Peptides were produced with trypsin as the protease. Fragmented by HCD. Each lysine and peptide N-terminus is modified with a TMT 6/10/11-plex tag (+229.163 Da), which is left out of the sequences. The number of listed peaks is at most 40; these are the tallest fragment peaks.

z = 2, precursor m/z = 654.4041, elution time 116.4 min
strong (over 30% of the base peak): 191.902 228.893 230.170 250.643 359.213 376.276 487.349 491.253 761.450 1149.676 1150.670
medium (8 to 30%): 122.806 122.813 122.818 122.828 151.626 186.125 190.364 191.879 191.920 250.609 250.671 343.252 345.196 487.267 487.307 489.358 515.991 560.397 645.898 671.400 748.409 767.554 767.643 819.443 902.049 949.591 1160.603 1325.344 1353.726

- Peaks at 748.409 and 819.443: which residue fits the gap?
  For a gap of 71.034, the match is alanine (A), with residue mass 71.037.

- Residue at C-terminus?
  Lysine (K).

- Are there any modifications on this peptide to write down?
  Modifications to report: none.

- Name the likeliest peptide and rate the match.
  EFLEAIK (confident, 98%)

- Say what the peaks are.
  230.17: tag ion, 359.21: b1+, 376.28: y1+, 489.36: y2+, 560.40: y3+, 748.41: b4+, 819.44: b5+, 949.59: y6+

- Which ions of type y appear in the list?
  y1, y2, y3 and y6.

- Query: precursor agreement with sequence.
  Theory gives m/z 654.4024; the error is then +2.6 ppm.

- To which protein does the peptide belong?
  Carboxylate--amine ligase (HWN39_00660, A0A7Y7QDD5), residues 271 to 277 (other genes whose proteins hold it: 3).